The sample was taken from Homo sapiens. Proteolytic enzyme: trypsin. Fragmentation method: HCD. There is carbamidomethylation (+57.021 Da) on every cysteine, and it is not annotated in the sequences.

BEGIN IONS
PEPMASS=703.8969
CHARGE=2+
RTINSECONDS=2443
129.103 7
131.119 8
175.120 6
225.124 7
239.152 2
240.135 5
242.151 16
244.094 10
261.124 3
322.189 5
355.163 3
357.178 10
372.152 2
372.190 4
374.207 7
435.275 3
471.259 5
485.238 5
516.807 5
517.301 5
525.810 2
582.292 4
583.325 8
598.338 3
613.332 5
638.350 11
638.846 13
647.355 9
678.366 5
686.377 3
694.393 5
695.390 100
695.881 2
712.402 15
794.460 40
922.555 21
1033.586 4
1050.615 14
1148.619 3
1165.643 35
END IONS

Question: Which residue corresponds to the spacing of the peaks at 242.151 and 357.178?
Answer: Spacing 115.027 -> aspartate (D), residue mass 115.027.

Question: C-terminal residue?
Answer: Arginine (R)

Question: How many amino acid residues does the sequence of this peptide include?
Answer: A total of 11 residues.

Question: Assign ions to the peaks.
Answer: 175.120 -> y(1); 225.124 -> b(2)-NH3; 242.151 -> b(2); 244.094 -> internal QD; 261.124 -> internal PY; 322.189 -> y(2); 357.178 -> b(3); 372.152 -> internal QDQ; 372.190 -> internal DQK; 374.207 -> internal PYI; 435.275 -> y(3); 471.259 -> internal DQKV; 485.238 -> b(4); 517.301 -> y(8)-NH3++; 525.810 -> y(8)++; 583.325 -> y(9)++; 598.338 -> y(4); 613.332 -> b(5); 638.350 -> y(10)-H2O++; 638.846 -> y(10)-NH3++; 647.355 -> y(10)++; 678.366 -> y(5)-NH3; 694.393 -> b(6)-H2O; 695.390 -> y(5); 712.402 -> b(6); 794.460 -> y(6); 922.555 -> y(7); 1033.586 -> y(8)-NH3; 1050.615 -> y(8); 1148.619 -> y(9)-NH3; 1165.643 -> y(9)

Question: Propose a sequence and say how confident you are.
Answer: {"IQDQKVPYIFR": "99%"}

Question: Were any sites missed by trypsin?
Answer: The peptide has 1, after K5.

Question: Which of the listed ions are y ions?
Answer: y1, y2, y3, y4, y5, y6, y7, y8, y9 and y10.

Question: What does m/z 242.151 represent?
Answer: The ion at m/z 242.151 is b(2), corresponding to the first 2 residues (IQ), charge 1+.